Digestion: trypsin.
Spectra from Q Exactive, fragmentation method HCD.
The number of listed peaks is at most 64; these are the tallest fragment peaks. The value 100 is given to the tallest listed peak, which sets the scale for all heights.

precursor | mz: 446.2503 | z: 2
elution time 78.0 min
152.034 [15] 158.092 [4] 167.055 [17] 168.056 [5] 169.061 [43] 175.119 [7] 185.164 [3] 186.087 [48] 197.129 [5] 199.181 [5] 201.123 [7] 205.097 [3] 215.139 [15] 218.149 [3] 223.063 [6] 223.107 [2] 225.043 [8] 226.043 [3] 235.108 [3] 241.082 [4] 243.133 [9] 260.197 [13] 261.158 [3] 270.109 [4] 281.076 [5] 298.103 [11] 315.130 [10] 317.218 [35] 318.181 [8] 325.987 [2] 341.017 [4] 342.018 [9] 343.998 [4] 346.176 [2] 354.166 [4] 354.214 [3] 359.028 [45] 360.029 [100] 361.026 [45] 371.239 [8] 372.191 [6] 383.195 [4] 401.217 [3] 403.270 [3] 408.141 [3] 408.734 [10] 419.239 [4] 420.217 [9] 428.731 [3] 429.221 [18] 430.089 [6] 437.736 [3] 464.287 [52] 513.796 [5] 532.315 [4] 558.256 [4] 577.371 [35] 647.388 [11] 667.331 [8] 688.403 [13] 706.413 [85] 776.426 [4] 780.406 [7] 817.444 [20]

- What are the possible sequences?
  GQEIFGIK [99%]

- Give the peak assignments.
  y6 706.413 | y4 464.287 | b2 186.087 | b2-NH3 169.061 | y5 577.371 | y3 317.218 | y7-NH3 817.444 | int(EI-CO) 215.139 | y6-H2O 688.403 | y2 260.197 | b3-NH3 298.103 | y7-H2O²⁺ 408.734 | b3 315.130 | int(EI) 243.133 | int(IFG) 318.181 | a2 158.092 | b5-NH3 558.256 | int(FG) 205.097 | int(IF) 261.158 | precursor-NH3²⁺ 437.736

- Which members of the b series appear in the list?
  b2 and b3.

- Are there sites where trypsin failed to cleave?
  There are none.

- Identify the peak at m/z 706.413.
  m/z 706.413 = y6; the last 6 residues (EIFGIK), charge 1+.